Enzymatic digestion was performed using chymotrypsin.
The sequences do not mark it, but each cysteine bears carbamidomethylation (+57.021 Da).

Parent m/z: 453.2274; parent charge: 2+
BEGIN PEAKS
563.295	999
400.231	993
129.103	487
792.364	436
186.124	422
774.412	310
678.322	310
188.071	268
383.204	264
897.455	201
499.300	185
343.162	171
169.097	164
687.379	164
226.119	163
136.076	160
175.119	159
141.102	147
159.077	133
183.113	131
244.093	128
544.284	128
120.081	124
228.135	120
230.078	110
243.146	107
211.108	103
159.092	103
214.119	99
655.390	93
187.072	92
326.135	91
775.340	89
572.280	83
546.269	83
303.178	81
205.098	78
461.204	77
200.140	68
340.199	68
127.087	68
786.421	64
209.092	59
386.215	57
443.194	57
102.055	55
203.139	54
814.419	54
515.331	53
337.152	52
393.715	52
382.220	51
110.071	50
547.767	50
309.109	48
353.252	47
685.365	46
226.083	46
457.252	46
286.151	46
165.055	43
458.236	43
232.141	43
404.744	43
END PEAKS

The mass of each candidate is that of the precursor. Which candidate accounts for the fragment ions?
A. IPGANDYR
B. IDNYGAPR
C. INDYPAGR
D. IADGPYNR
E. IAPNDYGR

C
How many b and y ions match? 2 for A, 5 for B, 9 for C, 2 for D and 3 for E.

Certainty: high
Peak labels: 175.119 y1 +R; 232.141 y2 +G; 303.178 y3 +A; 400.231 y4 +P; 563.295 y5 +Y; 678.322 y6 +D; 792.364 y7 +N; 228.135 b2 +IN; 343.162 b3 +D; 286.151 y3-NH3; 382.220 y4-H2O; 383.204 y4-NH3; 546.269 y5-NH3; 775.340 y7-NH3; 211.108 b2-NH3; 326.135 b3-NH3; 200.140 a2; 141.102 internal PA-CO; 169.097 internal PA; 226.119 internal PAG; 230.078 internal ND; 136.076 imm. Y